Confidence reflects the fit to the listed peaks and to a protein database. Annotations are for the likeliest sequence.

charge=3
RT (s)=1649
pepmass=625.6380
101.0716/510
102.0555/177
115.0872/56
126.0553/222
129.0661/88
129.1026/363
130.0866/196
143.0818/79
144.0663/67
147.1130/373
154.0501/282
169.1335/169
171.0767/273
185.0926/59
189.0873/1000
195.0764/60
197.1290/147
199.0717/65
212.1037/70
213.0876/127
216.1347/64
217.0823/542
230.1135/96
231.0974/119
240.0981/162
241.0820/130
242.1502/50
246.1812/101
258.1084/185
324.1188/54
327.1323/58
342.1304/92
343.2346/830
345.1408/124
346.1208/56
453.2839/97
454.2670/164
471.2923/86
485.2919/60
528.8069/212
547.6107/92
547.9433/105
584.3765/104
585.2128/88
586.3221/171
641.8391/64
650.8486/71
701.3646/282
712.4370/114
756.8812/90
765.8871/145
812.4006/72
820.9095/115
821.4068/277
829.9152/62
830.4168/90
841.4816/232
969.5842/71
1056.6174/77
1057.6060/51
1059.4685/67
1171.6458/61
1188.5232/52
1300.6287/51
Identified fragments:
  147.1130 y_1
  246.1812 y_2
  343.2346 y_3
  471.2923 y_4
  584.3765 y_5
  712.4370 y_6
  841.4816 y_7
  969.5842 y_8
  485.2919 y_8²⁺
  1056.6174 y_9
  528.8069 y_9²⁺
  1171.6458 y_10
  586.3221 y_10²⁺
  650.8486 y_11²⁺
  701.3646 y_12²⁺
  765.8871 y_13²⁺
  829.9152 y_14²⁺
  217.0823 b_2
  345.1408 b_3
  129.1026 y_1-H2O
  130.0866 y_1-NH3
  453.2839 y_4-H2O
  454.2670 y_4-NH3
  641.8391 y_11-H2O²⁺
  756.8812 y_13-H2O²⁺
  820.9095 y_14-H2O²⁺
  821.4068 y_14-NH3²⁺
  199.0717 b_2-H2O
  327.1323 b_3-H2O
  189.0873 a_2
  169.1335 internal-PV-CO
  197.1290 internal-PV
  213.0876 internal-ET-H2O
  216.1347 internal-SK
  230.1135 internal-EQ-CO
  231.0974 internal-ET
  240.0981 internal-EQ-H2O
  242.1502 internal-QI
  258.1084 internal-EQ
  101.0716 imm. Q
  102.0555 imm. E
  830.4168 y_14²⁺+i
Plausible peptides:
* SEQETEDSKEQIQPVK - 99%
Chemical formula: C77H127N21O33; Mass error: +0.9 ppm; Intensity explained: 79%; Source protein: Surfeit locus protein 6 homolog (Surf6, Q9VDS6); Organism: Drosophila melanogaster

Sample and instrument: In terms of species, the sample is from Drosophila melanogaster. The protease used was trypsin. The instrument in this experiment was Q Exactive; ions were fragmented by HCD.